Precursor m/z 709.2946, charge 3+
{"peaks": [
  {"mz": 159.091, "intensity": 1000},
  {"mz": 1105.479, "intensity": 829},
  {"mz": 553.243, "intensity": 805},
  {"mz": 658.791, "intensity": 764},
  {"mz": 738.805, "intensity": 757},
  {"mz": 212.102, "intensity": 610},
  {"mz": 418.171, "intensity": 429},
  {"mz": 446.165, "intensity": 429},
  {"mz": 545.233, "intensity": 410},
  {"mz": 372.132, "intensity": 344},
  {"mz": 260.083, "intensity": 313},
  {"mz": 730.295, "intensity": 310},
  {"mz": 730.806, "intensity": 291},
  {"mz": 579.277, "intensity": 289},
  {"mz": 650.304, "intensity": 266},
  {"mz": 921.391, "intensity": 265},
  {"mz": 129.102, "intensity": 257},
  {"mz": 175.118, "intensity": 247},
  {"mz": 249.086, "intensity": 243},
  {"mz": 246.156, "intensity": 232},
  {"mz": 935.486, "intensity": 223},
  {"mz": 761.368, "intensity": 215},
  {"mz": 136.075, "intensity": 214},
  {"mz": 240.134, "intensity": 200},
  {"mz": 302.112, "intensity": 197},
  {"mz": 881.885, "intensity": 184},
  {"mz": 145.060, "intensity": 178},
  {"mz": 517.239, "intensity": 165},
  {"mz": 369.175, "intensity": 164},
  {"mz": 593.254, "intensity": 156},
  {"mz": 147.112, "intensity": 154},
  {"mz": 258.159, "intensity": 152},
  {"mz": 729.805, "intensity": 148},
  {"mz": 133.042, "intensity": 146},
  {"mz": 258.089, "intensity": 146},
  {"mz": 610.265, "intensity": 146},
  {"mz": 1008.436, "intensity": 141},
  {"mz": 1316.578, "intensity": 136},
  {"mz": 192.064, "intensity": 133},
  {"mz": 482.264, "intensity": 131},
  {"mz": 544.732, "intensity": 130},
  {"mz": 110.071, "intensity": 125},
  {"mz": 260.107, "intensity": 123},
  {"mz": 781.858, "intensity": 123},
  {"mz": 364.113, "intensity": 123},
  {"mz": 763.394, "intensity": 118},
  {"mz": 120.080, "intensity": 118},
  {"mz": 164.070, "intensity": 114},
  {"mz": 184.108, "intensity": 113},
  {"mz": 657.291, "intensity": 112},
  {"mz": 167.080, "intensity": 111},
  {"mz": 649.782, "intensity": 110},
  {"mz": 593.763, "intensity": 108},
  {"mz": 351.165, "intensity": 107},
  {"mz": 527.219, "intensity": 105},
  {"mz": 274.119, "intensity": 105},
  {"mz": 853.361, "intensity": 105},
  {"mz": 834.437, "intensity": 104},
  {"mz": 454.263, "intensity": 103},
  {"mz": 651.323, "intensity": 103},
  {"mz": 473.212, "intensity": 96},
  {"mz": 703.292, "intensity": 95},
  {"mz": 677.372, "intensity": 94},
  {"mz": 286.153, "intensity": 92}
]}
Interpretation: (+27.99)-YGDGGSTFQSTTGHC(+57.02)VHMR - 0.35
Measured neutral mass: 2124.862 Da
Peak annotations: [(175.12, "y1"), (249.09, "b2"), (136.08, "imm(Y)"), (881.89, "y16++"), (593.25, "y10++"), (133.04, "imm(C(cam))"), (192.06, "b1"), (110.07, "imm(H)"), (364.11, "b3"), (120.08, "imm(F)"), (164.07, "a1"), (657.29, "y11++"), (853.36, "y15++"), (703.29, "parent-H2O+++")]

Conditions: Species: Homo sapiens. enzyme=trypsin. Instrument = Q Exactive; fragmentation = HCD.